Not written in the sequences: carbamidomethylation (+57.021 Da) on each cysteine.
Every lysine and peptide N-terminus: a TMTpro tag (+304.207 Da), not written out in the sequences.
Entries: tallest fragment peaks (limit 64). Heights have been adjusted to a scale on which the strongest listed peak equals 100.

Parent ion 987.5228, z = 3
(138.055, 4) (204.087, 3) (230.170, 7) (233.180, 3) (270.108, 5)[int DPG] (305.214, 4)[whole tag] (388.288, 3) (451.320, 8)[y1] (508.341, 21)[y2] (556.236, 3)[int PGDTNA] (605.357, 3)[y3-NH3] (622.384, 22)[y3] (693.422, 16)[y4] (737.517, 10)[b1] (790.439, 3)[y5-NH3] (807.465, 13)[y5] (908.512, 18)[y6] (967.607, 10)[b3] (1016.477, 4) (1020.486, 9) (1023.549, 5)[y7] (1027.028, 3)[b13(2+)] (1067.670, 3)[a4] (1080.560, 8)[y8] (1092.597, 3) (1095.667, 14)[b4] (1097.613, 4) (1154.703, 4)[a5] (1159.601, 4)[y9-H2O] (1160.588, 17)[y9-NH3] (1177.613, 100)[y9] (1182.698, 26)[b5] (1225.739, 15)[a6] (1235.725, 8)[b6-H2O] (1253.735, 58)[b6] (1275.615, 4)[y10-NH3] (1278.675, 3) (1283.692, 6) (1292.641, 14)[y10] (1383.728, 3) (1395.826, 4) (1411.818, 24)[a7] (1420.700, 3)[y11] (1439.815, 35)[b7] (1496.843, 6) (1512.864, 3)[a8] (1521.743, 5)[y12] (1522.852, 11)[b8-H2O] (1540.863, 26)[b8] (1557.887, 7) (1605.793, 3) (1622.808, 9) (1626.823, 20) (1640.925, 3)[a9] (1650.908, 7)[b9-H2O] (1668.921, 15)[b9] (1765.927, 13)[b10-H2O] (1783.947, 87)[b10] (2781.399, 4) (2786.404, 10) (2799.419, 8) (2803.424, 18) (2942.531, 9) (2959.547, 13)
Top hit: KTEQSAWTQDPGDTNANGK
Estimated confidence: secure
Molecular formula: C108[13C]21H205N29[15N]6O43 | Mass error: +0.3 ppm | Bonds covered: 17 of 18 | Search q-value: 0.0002 | From protein: Protein LYRIC (Mtdh, Q9Z1W6) | Residues: 315-333 | Measured neutral mass: 2959.547 Da | Order not shown by the fragments: T2-E3

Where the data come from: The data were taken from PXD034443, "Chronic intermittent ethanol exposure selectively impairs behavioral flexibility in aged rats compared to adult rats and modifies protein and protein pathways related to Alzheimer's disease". organism=Rattus norvegicus. Sample conditions: material: hippocampus; time: young adult (8 weeks old at start); tmt mix: ethanol gavage and water gavage rats; fraction: 2. Protease: trypsin. Acquired on Q Exactive HF.